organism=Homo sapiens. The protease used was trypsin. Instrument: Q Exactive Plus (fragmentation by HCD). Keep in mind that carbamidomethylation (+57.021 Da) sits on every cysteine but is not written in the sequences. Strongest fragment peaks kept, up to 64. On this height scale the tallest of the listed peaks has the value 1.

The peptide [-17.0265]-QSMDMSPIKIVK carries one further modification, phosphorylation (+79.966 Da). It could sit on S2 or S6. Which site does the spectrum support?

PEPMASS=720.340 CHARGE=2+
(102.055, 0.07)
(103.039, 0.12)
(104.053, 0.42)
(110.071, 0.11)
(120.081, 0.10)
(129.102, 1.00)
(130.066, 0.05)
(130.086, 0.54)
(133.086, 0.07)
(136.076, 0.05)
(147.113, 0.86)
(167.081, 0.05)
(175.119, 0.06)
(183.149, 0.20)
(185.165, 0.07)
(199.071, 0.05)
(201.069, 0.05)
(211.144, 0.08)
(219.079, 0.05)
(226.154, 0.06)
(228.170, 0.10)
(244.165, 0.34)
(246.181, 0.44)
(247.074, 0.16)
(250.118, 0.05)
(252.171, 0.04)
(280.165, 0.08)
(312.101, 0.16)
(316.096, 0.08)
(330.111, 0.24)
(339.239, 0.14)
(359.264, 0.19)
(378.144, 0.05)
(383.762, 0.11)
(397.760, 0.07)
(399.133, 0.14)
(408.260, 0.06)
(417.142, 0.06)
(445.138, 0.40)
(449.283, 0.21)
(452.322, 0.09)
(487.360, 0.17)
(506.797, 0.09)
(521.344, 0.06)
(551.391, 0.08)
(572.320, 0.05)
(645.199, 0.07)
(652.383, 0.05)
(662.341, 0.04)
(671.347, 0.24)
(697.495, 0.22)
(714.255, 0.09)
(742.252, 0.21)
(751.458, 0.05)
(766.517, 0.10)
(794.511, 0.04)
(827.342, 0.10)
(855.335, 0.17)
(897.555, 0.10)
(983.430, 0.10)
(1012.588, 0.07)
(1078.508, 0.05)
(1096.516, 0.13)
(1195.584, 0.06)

The position is S6, as in [-17.0265]-QSMDMS[+79.9663]PIKIVK. Checked against b2 at 199.071, b3 at 330.111 and b4 at 445.138: S6 fits, no fit for S2.

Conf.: 99%
Assignments:
129.102  y1-H2O
147.113  y1
130.086  y1-NH3
246.181  y2
104.053  imm. M
445.138  b4
330.111  b3
671.347  precursor-H3PO4^2+
697.495  y6
449.283  y8-H3PO4^2+
742.252  b7-H3PO4
183.149  internal PI-CO
359.264  y3
855.335  b8-H3PO4
487.360  y4
247.074  internal MD
312.101  b3-H2O
339.239  internal PIK
1096.516  b10-H3PO4
383.762  y7-H3PO4^2+
983.430  b9-H3PO4
766.517  y7-H3PO4
228.170  y2-H2O
897.555  y8-H3PO4
506.797  y9-H3PO4^2+
452.322  internal PIKI
551.391  internal PIKIV
211.144  internal PI
645.199  b6-H3PO4
1012.588  y9-H3PO4
1195.584  b11-H3PO4
417.142  a4
219.079  internal SM
199.071  b2
378.144  internal S[+79.9663]PI
201.069  internal SM-H2O
572.320  y10-H3PO4^2+